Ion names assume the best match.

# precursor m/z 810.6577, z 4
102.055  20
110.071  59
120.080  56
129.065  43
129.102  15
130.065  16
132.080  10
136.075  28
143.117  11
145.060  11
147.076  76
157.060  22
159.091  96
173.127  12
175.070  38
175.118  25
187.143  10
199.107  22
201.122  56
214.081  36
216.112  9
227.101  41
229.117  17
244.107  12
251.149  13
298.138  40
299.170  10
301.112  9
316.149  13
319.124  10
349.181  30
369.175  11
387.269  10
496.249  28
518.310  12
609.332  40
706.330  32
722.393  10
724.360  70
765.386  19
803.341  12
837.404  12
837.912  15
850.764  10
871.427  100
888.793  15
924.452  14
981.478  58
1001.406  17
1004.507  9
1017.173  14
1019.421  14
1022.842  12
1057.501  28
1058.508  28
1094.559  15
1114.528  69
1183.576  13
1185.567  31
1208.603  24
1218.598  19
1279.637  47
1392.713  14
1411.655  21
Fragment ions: 102.055 = imm(E); 110.071 = imm(H); 120.080 = imm(F); 147.076 = a2+; 157.060 = b2-H2O+; 175.070 = b2+; 175.118 = y1+; 214.081 = b3-H2O+; 251.149 = y4-NH3++; 299.170 = int IAN; 301.112 = b4-H2O+; 319.124 = b4+; 387.269 = y3+; 518.310 = y4+; 722.393 = y6+; 765.386 = y14++; 924.452 = y8+; 981.478 = y9+; 1094.559 = y10+; 1208.603 = y11+; 1218.598 = y22++; 1279.637 = y12+; 1392.713 = y13+
First choice: SSGSSTALIAHLDNNELHIANIGDSGFMVIR
ID confidence: 90%
Precursor error: -0.7 ppm
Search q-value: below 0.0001
Observed mass: 3238.602 Da

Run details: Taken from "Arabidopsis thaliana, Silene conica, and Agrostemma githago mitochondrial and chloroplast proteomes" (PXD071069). Recorded for this sample: organism: Arabidopsis thaliana; strain: Col-0; material: purified chloroplasts from rosette leaves; time: about 9 weeks after sowing; medium: potting mix, short day (10 h light); extract: PreOmics iST lysis, S-trap tryptic digest. Proteins were digested with trypsin. Spectra were recorded on Q Exactive HF using HCD fragmentation.